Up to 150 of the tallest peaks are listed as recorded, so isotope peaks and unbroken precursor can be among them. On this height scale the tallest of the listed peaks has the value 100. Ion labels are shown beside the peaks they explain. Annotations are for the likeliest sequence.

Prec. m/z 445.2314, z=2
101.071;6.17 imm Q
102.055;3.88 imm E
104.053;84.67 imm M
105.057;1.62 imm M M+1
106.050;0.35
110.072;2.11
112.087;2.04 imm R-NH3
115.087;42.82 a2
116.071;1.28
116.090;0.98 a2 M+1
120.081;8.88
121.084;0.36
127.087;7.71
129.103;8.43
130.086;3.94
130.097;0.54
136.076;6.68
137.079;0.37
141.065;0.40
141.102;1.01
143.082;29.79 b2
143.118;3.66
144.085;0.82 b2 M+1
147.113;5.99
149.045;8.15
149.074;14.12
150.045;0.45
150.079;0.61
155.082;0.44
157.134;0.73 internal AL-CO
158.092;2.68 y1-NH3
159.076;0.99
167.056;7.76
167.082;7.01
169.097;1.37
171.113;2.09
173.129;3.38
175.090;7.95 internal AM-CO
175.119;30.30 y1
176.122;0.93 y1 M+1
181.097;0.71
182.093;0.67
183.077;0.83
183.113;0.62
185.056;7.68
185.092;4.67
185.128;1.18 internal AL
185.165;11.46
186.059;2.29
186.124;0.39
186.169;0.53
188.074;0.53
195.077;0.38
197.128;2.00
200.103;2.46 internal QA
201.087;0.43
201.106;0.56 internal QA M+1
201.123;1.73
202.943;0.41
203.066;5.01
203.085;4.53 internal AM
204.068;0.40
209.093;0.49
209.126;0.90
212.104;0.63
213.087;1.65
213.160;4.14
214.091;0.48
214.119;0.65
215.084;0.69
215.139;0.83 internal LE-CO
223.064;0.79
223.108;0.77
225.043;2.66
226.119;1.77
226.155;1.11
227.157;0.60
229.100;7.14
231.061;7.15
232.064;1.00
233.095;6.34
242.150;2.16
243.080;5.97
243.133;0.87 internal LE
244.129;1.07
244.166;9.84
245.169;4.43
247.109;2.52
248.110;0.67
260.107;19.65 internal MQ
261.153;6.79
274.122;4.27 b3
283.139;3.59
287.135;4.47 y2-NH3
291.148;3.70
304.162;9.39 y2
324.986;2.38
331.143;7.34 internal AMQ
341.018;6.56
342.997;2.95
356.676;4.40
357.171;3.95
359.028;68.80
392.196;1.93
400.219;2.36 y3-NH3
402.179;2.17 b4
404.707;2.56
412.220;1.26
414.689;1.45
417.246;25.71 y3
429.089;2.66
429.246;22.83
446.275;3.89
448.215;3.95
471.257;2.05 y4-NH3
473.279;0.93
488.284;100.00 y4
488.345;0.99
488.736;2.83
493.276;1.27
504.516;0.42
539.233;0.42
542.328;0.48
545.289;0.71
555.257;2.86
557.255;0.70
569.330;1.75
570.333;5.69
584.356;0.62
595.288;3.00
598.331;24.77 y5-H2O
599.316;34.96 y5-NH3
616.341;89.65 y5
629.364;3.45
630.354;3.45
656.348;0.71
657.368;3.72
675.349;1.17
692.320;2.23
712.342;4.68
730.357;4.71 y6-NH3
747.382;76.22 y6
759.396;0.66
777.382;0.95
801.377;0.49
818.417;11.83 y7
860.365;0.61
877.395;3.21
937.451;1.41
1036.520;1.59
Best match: AAMQALER
Chance of being right: 0.99
Other contenders: none
Modifications: none; Calculated monoisotopic mass: 888.4487 Da; Intensity explained: 62%; Bonds covered: 7 of 7; Protein: Acetyl-CoA carboxylase, putative (Tb08.10K10.720, Q57YR7); Protein's organism: Trypanosoma brucei; Residues the ladder does not order: none

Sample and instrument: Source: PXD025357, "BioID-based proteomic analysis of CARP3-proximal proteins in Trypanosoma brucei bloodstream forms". The sample comes from Trypanosoma brucei. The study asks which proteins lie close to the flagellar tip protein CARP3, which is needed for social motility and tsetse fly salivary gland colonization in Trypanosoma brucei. Experimental condition: material: cells; time: bloodstream form. The protease used was trypsin. The instrument was Q Exactive. The peak lists were processed by MaxQuant, which moves fragments of known charge to their 1+ m/z.